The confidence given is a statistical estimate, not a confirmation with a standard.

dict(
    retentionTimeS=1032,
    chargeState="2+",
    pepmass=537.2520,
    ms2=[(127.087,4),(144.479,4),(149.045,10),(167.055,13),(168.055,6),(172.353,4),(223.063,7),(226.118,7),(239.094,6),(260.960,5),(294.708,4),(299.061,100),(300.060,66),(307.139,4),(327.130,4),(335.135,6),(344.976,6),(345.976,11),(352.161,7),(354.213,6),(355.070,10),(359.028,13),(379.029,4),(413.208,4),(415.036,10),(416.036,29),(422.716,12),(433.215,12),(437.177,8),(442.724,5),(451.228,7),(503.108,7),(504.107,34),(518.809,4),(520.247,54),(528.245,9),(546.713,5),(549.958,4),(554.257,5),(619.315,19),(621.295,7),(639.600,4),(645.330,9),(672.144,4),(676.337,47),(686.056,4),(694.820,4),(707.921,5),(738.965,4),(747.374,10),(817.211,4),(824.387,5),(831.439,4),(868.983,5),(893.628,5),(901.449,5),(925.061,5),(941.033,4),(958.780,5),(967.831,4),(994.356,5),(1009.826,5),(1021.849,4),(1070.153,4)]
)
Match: GDGPAGVSGGGSR (prob. 99%)
Elemental formula: C41H68N16O18 | Theoretical neutral mass: 1072.4897 Da | Cleavages seen: 7 of 12 | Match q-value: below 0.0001 | Species: Chlamydomonas reinhardtii | Observed mass: 1072.489 Da | Order taken from the database: G1-D2, G9-R13
Peaks accounted for: 520.25 -> y6; 676.34 -> y8; 619.32 -> y7; 422.72 -> y10^2+; 433.22 -> y5; 747.37 -> y9; 528.25 -> precursor-H2O^2+; 437.18 -> b6-H2O; 226.12 -> internal-GPA; 451.23 -> y11^2+; 554.26 -> b7; 901.45 -> y11; 327.13 -> b4

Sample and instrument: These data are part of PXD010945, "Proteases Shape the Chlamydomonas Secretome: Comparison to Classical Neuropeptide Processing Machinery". The sample was taken from Chlamydomonas reinhardtii. The sample: material: soluble secretome of mating gametes; extract: SDS-PAGE gel slice, tryptic digest. The sample was digested using trypsin. MS used: Orbitrap Fusion.